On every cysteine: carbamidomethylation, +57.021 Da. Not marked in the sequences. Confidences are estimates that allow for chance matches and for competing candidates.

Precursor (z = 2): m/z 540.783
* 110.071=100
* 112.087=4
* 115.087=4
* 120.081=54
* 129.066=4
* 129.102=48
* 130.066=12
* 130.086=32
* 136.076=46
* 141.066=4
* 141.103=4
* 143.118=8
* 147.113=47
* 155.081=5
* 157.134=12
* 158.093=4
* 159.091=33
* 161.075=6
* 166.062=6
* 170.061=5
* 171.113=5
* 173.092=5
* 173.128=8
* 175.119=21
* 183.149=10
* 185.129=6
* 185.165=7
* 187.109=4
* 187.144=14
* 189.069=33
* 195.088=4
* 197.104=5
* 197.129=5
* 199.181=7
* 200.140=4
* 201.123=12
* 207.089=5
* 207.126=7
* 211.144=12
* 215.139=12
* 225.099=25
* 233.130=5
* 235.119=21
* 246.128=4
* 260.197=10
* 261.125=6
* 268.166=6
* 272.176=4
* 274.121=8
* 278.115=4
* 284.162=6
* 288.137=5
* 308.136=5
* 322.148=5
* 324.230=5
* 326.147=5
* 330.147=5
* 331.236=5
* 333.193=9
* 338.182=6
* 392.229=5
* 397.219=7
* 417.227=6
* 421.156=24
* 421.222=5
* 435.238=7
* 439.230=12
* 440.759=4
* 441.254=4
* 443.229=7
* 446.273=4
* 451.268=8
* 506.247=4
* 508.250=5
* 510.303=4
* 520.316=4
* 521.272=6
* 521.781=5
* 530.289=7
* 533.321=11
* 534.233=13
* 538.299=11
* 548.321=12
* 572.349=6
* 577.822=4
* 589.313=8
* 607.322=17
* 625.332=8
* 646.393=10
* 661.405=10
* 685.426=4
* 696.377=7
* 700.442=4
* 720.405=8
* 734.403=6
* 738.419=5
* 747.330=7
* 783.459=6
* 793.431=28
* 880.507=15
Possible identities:
1) MGVPYCILK, probability 99%
Share of listed intensity explained: 26%
Bond coverage: 5 of 8
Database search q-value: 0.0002
Precursor neutral mass: 1079.551 Da
Residues whose order the peaks leave open: M1-G2, Y5-I7
Identified fragments:
* 147.113 = y1 +K
* 260.197 = y2 +L
* 696.377 = y5 +YCI
* 793.431 = y6 +P
* 397.219 = y6^2
* 189.069 = b2 +MG
* 288.137 = b3 +V
* 129.102 = y1-H2O
* 130.086 = y1-NH3
* 161.075 = a2
* 421.156 = internal-PYC
* 136.076 = Imm-Y
Likely also present: HSTLVSIPHSLLWK/3 at m/z 539.98, with b2 225.099, b3 326.147, y2 333.193, b4 439.230, y3 446.273, b5 538.299, b6 625.332, y5 646.393, b7 738.419, y7 880.507

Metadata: Sample from Oryctolagus cuniculus. Experimental condition: material: brain-derived extracellular vesicles. The proteins were cleaved with trypsin. Data acquired on Orbitrap Exploris 240.